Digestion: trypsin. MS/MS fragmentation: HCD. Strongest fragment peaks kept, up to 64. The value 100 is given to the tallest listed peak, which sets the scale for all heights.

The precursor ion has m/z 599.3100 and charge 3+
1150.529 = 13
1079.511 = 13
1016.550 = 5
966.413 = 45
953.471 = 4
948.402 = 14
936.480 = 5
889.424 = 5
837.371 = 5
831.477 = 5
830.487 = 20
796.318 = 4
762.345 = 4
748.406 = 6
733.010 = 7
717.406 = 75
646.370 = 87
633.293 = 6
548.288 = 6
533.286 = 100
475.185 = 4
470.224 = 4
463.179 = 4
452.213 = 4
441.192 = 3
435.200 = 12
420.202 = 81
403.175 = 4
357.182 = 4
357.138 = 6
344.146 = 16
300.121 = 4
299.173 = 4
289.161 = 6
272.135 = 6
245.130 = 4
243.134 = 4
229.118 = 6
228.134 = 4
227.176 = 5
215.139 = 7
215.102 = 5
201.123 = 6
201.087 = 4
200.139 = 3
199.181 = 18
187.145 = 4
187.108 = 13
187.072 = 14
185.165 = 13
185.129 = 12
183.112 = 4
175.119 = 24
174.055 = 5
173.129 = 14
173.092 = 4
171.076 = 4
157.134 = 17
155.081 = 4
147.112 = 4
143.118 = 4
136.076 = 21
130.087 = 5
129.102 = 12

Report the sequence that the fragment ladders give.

At charge 3+, a precursor m/z of 599.3100 gives a neutral mass of 1794.908 Da.

y series, read from the C-terminus, starting from water plus a proton (19.018):
y1 175.119: +156.101 = R
y2 289.161: +114.042 = N
y3 420.202: +131.041 = M
y4 533.286: +113.084 = L/I
y5 646.370: +113.084 = L/I
y6 717.406: +71.036 = A
y7 830.487: +113.081 = L/I
y? 1016.550: +186.063 = a mass that would fit W, or A + D, or E + G
Remainder from the last y ion to MH+: 779.37 = a gap, not read here

From the N-terminus, the b series, with one proton (1.007) as its origin:
b? 470.224: +469.217 = a gap, not read here
b? 633.293: +163.069 = Y
b? 837.371: +204.078 = a mass that would fit F + G
b? 966.413: +129.042 = E
b? 1079.511: +113.098 = L/I
b? 1150.529: +71.018 = A

b 633.293 plus y 1016.550 differs from the neutral mass plus two protons by 147.08 = F
b 837.371 plus y 1016.550 differs from the neutral mass plus two protons by 57.00 = G

These singly charged ions give only part of the sequence: <gap 469.217>YFGELALLMNR. L stands for leucine or isoleucine, which have the same mass.

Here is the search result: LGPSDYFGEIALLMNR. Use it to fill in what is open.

469.217 = LGPSD (calculated 469.217)
The peptide's calculated mass is 1794.897 Da.

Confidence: secure
Matched peaks: 175.119 y1, 289.161 y2, 420.202 y3, 533.286 y4, 646.370 y5, 717.406 y6, 830.487 y7, 1016.550 y9, 470.224 b5, 633.293 b6, 837.371 b8, 966.413 b9, 1079.511 b10, 1150.529 b11, 272.135 y2-NH3, 403.175 y3-NH3, 452.213 b5-H2O, 762.345 b7-H2O, 948.402 b9-H2O, 143.118 a2, 155.081 internal-GP, 157.134 internal-IA-CO, 185.129 internal-IA, 187.072 internal-GE, 199.181 internal-LL-CO, 215.139 internal-EI-CO, 227.176 internal-LL, 243.134 internal-EI, 245.130 internal-LM, 357.138 internal-GPSD, 463.179 internal-PSDY, 136.076 imm(Y)